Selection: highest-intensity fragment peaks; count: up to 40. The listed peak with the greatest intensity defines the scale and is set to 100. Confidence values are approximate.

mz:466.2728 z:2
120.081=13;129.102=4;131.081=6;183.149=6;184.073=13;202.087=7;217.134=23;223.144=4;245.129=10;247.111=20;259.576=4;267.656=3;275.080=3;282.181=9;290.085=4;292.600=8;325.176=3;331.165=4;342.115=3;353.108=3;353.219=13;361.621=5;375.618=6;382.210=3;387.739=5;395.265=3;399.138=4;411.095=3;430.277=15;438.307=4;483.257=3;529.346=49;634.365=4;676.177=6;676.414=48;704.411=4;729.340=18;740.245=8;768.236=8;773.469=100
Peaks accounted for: 430.277 -> y4; 529.346 -> y5; 676.414 -> y6; 773.469 -> y7; 131.081 -> a2; 217.134 -> int PF-CO; 245.129 -> int PF; 120.081 -> Imm-F
Proposed peptides:
1. SAPFVARAL 99%
PTMs: none
Molecular formula: C43H70N12O11
Theoretical neutral mass: 930.5287 Da
Error: +2.5 ppm
Matched intensity: 58%
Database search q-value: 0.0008
From protein: Protein phosphatase 1 regulatory subunit 37 (PPP1R37, O75864)
Observed mass: 930.531 Da

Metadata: The sample originates from Homo sapiens. Conditions of this sample: material: primary tumor tissue (colon); clinical group: colorectal adenocarcinoma; extract: HLA class I peptides (W6/32 immunoprecipitation). No digest: the peptides were measured without adding a protease. Which instrument? Orbitrap Ascend.